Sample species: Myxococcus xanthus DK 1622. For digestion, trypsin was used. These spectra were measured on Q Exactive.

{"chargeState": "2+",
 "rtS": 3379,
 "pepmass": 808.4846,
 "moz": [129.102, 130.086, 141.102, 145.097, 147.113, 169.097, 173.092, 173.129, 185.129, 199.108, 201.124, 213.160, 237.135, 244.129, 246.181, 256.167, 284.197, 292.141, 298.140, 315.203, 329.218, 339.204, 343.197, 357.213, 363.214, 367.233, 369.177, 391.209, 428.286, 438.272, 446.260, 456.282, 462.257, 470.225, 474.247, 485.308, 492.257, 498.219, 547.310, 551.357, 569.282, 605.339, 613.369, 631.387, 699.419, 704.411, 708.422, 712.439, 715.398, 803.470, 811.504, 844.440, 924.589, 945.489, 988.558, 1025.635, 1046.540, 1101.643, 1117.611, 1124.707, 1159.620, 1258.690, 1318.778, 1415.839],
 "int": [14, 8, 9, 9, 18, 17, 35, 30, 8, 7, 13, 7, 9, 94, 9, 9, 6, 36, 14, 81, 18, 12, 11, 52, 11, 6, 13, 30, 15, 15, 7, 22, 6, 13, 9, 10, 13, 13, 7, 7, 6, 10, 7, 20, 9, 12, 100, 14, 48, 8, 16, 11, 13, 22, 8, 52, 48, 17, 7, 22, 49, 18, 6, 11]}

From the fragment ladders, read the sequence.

Charge 2+ and m/z 808.4846 put the neutral mass of the precursor at 1614.955 Da.

The y ions, taken from the C-terminus, build up from water plus a proton (19.018):
y1 147.113: +128.095 = K
y3 315.203: +168.090 = perhaps A + P (order unknown)
y4 428.286: +113.083 = L/I
y5 485.308: +57.022 = G
y6 613.369: +128.061 = Q
y7 712.439: +99.070 = V
y8 811.504: +99.065 = V
y9 924.589: +113.085 = L/I
y10 1025.635: +101.046 = T
y11 1124.707: +99.072 = V
y13 1318.778: +194.071 = perhaps G + H (order unknown)
y14 1415.839: +97.061 = P
How far from the last y ion to MH+? 200.12 = perhaps L/I + S, or T + V (order unknown)

b-ion ladder, read starting at the N-terminus, from a single proton (1.007):
b2 201.124: +200.117 = perhaps L/I + S, or T + V (order unknown)
b 492.257: +291.133 = perhaps Q + Y (order unknown)

That gives [200.117 Da]P[194.071 Da]VTLVVQGL[168.090 Da]K; these steps do not settle the rest. L = Leu or Ile.

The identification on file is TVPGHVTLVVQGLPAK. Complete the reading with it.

The gap of 200.117 is TV, calculated 200.116.
The gap of 194.071 is GH, calculated 194.080.
The gap of 168.090 is PA, calculated 168.090.
The peptide's calculated mass is 1614.946 Da.

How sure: 0.99
Annotation:
129.102	y1-H2O
130.086	y1-NH3
147.113	y1
173.129	a2
201.124	b2
292.141	int PGH
315.203	y3
339.204	int GLPA
391.209	int VPGH
428.286	y4
474.247	b5-H2O
485.308	y5
492.257	b5
605.339	int PGHVTL
613.369	y6
631.387	y12²⁺
699.419	y14-H2O²⁺
708.422	y14²⁺
712.439	y7
811.504	y8
924.589	y9
1025.635	y10
1124.707	y11
1318.778	y13
1415.839	y14